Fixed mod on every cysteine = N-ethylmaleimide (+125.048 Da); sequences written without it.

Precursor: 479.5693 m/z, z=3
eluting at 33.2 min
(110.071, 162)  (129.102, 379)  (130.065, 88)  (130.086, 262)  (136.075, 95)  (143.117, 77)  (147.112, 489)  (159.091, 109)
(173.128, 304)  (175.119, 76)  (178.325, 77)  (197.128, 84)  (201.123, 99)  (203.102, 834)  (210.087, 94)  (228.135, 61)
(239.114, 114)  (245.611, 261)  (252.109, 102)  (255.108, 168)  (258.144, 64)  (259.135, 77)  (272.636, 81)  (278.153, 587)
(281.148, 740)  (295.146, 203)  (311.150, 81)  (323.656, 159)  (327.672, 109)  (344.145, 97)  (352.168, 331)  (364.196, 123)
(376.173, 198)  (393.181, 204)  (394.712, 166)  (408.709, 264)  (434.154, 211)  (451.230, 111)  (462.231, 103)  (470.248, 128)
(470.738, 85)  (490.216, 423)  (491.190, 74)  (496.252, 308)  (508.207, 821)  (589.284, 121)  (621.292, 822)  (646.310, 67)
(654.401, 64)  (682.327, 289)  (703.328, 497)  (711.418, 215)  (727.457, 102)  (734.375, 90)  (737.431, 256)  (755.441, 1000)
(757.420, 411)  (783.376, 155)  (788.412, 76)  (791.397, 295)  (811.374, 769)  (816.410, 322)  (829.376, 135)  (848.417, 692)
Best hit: THHNVGGLLDDMK, firm
PTMs: none | Error: -1.2 ppm | Share of listed intensity explained: 51% | Backbone bonds with an ion: 11 of 12 | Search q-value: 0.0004 | Order taken from the database: T1-H2
Fragment annotation: Imm-H (110.071) | y1-H2O (129.102) | y1-NH3 (130.086) | y1 (147.112) | GGL internal (228.135) | b2 (239.114) | b4++ (245.611) | HN internal (252.109) | y2 (278.153) | b5++ (295.146) | y5++ (311.150) | b6++ (323.656) | LDD internal (344.145) | b7++ (352.168) | b3 (376.173) | y3 (393.181) | b8++ (408.709) | b4 (490.216) | y4 (508.207) | b5 (589.284) | y5 (621.292) | b6 (646.310) | b7 (703.328) | y6 (734.375) | a8 (788.412) | y7 (791.397) | b8 (816.410) | y8 (848.417)

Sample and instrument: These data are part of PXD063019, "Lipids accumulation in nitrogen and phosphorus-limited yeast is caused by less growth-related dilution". Species listed for the study: Yarrowia lipolytica and Rhodotorula toruloides. Experimental condition: strain: IFO0880; material: cells; method: label-free data-dependent acquisition, Orbitrap Fusion Lumos. Protein digestion was performed with trypsin. How were the ions fragmented? By HCD.